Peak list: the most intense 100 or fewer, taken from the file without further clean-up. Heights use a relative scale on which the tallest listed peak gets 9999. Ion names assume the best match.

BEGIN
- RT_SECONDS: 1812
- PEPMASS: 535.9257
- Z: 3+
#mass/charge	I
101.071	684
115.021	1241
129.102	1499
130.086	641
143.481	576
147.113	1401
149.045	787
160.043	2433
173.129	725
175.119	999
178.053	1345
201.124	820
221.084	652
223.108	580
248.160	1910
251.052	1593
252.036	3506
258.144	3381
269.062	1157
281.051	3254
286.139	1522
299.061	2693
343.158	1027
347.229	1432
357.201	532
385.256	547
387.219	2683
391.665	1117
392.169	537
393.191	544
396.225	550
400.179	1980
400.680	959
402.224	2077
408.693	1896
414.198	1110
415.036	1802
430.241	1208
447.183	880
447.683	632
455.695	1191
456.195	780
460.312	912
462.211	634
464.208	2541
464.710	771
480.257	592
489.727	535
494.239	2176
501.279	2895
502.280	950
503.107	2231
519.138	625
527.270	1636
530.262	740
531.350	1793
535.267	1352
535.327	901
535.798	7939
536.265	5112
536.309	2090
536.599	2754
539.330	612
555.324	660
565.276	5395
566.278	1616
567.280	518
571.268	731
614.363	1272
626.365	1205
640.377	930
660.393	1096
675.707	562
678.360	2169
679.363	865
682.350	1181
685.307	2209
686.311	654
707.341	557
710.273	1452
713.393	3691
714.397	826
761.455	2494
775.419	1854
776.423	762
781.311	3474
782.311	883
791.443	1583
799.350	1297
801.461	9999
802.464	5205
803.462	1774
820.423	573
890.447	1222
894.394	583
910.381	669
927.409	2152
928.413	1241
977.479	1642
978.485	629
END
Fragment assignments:
147.11  y1 +K
248.16  y2 +T
347.23  y3 +V
460.31  y4 +L
531.35  y5 +A
660.39  y6 +E
775.42  y7 +D
890.45  y8 +D
977.48  y9 +S
286.14  b2 +(cam)-DI
414.20  b3 +Q
129.10  y1-H2O
130.09  y1-NH3
258.14  a2
101.07  imm(Q)
776.42  y7 iso1
978.49  y9 iso1
Peptide: (cam)-DIQSQSDDEALVTK 50% or D(cam)IQSQSDDEALVTK 25% or anything else 25%
Localization is not certain.

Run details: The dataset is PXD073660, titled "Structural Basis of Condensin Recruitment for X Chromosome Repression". Organism of origin: Caenorhabditis elegans. Recombinant proteins cross-linked with 0.5 mM BS3, cross-linked bands excised from SDS-PAGE, in-gel trypsin digest; Vanquish Neo with 50 cm µPAC Neo column, 60 min gradient; Orbitrap Ascend DDA, stepped HCD. Conditions of this sample: treatment: BS3 cross-linking; dose: 0.5 mM BS3; extract: in-gel trypsin digest of cross-linked bands. Digestion: trypsin. Measurements were performed with Orbitrap Ascend as the instrument.